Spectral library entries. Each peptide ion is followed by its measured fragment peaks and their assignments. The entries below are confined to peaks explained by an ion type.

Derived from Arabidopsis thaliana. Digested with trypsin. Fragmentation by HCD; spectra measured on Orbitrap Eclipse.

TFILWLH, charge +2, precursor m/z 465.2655
86.096   24% [imm. L/I]
110.071   9% [imm. H]
120.080   29% [imm. F]
156.076   57% [y1]
159.091   17% [imm. W]
221.128   100% [a2]
249.123   26% [b2]
251.149   6% [y2-H2O]
269.160   28% [y2]
272.174   6% [internal LW-CO]
300.170   8% [internal LW]
413.254   17% [internal ILW]
455.242   14% [y3]
568.329   13% [y4]
681.402   9% [y5]
Estimated confidence: 0.99

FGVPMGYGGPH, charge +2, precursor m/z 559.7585
110.072   4% [imm. H]
120.081   26% [imm. F]
136.076   9% [imm. Y]
156.077   9% [y1]
177.102   7% [a2]
205.098   55% [b2]
235.120   7% [y2-H2O]
253.130   19% [y2]
286.124   6% [internal PMG]
304.163   5% [b3]
310.153   8% [y3]
367.173   20% [y4]
408.180   60% [y8++]
530.235   10% [y5]
563.230   6% [internal PMGYGG]
587.257   52% [y6]
718.297   38% [y7]
815.349   100% [y8]
971.439   3% [y10]
Estimated confidence: 0.99